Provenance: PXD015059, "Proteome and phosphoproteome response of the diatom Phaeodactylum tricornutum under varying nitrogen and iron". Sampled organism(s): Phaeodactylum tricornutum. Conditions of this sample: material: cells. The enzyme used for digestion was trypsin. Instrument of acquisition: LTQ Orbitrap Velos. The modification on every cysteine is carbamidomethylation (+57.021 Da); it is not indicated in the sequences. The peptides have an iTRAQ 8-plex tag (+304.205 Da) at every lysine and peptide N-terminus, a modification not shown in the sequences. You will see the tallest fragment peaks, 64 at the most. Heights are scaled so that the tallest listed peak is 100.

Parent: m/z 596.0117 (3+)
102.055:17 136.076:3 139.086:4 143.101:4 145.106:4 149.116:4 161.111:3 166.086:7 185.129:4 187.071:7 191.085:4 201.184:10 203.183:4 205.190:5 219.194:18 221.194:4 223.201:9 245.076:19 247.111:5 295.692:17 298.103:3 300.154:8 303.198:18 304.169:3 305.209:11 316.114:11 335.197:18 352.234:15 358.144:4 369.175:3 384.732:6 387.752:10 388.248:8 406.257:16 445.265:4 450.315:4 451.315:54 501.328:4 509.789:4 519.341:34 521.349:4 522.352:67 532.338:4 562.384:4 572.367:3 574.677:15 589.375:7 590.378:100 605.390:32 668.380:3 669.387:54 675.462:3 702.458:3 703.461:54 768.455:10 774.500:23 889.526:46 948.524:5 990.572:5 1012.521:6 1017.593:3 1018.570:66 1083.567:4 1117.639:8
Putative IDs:
* TIAIADEVM(ox)AK	0.99
Chemical formula: C64[13C]14H136N18[15N]2O24S; Precursor mass error: -1.9 ppm; Backbone bonds with an ion: 10 of 10; Protein: glutamate-1-semialdehyde 2,1-aminomutase (PTTT1_LOCUS9835, A0A8J9S1V9); Position in protein: 401-411; Order taken from the database: none
Fragment matches: imm E 102.055, int. IA 185.129, int. AD 187.071, int. DE 245.076, int. VM(ox) 247.111, int. ADE-H2O 298.103, int. IAD 300.154, y(3)-CH4SO++ 303.198, tag ion 305.209, int. ADE 316.114, y(3)++ 335.197, y(4)++ 384.732, b(1) 406.257, y(1) 451.315, b(2)-H2O 501.328, b(2) 519.341, y(2) 522.352, a(3) 562.384, b(3)-H2O 572.367, p-CH4SO+++ 574.677, b(3) 590.378, y(3)-CH4SO 605.390, y(3) 669.387, a(4) 675.462, b(4) 703.461, y(4) 768.455, b(5) 774.500, b(6) 889.526, y(6)-CH4SO 948.524, a(7) 990.572, y(6) 1012.521, b(7) 1018.570, y(7) 1083.567, b(8) 1117.639